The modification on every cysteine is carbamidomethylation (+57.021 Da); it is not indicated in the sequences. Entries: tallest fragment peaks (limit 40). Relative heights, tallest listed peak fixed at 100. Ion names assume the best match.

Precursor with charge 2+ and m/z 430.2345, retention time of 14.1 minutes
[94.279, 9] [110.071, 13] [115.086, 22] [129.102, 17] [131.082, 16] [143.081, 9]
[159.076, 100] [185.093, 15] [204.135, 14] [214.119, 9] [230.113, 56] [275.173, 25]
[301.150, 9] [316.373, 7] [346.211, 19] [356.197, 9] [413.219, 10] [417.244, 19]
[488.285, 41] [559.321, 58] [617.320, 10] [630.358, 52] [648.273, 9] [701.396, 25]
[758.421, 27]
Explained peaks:
115.09 → AA-CO internal
129.10 → y1-H2O
131.08 → a2
143.08 → AA internal
159.08 → b2
204.14 → y2
214.12 → AAA internal
230.11 → b3
275.17 → y3
301.15 → b4
346.21 → y4
417.24 → y5
488.29 → y6
559.32 → y7
630.36 → y8
701.40 → y9
758.42 → y10
Proposed peptide: TGAAAAAAAGK (prob. 99%)
Modified residues: none
Formula: C35H62N12O13
Calculated mass: 858.4559 Da
Matched intensity: 86%
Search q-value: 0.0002
Species: Ramazzottius varieornatus
Residues whose order the peaks leave open: G10-K11

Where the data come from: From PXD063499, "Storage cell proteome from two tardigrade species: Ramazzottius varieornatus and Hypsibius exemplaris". Species listed for the study: Ramazzottius varieornatus and Hypsibius exemplaris. Sample conditions: material: storage cells; treatment: starved 48 h. Proteins were subjected to digestion with trypsin. The spectra come from Orbitrap Exploris 480, and fragmentation was by HCD.